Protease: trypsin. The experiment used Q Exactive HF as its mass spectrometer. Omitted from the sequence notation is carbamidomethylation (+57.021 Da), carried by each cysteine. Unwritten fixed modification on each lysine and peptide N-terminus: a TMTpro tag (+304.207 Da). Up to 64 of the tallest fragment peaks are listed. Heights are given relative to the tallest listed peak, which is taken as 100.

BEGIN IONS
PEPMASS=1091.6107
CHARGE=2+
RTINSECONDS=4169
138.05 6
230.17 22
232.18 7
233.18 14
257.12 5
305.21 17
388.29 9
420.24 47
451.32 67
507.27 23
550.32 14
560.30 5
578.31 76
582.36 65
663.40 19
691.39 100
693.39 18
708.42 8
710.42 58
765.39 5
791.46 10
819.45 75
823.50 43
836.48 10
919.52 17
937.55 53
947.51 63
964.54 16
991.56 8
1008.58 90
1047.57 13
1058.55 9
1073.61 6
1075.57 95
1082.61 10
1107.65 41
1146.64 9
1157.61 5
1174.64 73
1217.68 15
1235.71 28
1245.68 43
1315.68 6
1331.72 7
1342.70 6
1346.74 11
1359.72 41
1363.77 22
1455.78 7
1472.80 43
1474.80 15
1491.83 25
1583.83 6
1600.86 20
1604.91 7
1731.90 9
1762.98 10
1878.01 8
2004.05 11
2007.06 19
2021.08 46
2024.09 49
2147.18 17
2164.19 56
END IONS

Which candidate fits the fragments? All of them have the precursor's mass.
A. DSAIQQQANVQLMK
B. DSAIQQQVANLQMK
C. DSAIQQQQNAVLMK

Candidate B: DSAIQQQVANLQMK.

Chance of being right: 99%
Ion assignments: [(691.39, "b4"), (1075.57, "b7"), (1008.58, "y6"), (578.31, "b3"), (819.45, "b5"), (1174.64, "b8"), (451.32, "y1"), (582.36, "y2"), (947.51, "b6"), (710.42, "y3"), (937.55, "y5"), (420.24, "b1"), (823.50, "y4"), (1245.68, "b9"), (1472.80, "b11"), (1359.72, "b10"), (1107.65, "y7"), (1235.71, "y8"), (1491.83, "y10"), (507.27, "b2"), (1363.77, "y9"), (1600.86, "b12"), (663.40, "a4"), (693.39, "y3-NH3"), (305.21, "tag ion"), (919.52, "a6"), (1217.68, "a9"), (1474.80, "y10-NH3"), (550.32, "a3"), (1047.57, "a7"), (1346.74, "y9-NH3"), (791.46, "a5"), (1082.61, "parent-H2O++"), (1762.98, "y13"), (1058.55, "b7-NH3"), (1146.64, "a8"), (1731.90, "b13"), (991.56, "y6-NH3"), (1604.91, "y11"), (1331.72, "a10"), (1455.78, "b11-NH3"), (1583.83, "b12-NH3"), (1342.70, "b10-NH3"), (257.12, "int(QQ)"), (1157.61, "b8-NH3"), (560.30, "b3-H2O")]